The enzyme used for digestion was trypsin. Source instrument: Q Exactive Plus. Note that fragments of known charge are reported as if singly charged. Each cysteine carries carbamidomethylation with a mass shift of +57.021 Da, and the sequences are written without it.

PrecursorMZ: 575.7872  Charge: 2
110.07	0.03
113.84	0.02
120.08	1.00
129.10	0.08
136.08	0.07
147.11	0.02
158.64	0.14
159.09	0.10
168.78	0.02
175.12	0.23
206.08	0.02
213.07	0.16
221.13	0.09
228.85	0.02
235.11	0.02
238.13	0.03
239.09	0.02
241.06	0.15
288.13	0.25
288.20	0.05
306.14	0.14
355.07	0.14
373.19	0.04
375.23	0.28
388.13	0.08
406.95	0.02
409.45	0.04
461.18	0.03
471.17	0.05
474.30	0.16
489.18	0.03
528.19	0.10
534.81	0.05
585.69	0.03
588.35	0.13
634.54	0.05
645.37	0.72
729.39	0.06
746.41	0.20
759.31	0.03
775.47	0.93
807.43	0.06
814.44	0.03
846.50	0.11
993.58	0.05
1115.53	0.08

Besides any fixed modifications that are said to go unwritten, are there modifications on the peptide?
No reportable modification.

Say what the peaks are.
120.08 [imm. F] | 645.37 [y6] | 375.23 [y3] | 288.13 [int(FTG-H2O)] | 175.12 [y1] | 746.41 [y7] | 474.30 [y4] | 306.14 [int(FTG)] | 588.35 [y5] | 729.39 [y7-NH3] | 288.20 [y2] | 759.31 [b7-NH3]

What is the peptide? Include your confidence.
CPFTGNVSIR
Probability correct: 0.99

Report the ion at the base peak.
The identity of the m/z 120.08 peak is imm. F: the immonium ion of phenylalanine.

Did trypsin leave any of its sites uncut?
No.

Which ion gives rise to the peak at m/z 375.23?
The signal at m/z 375.23 corresponds to y3, namely the last 3 residues (SIR), charge 1+.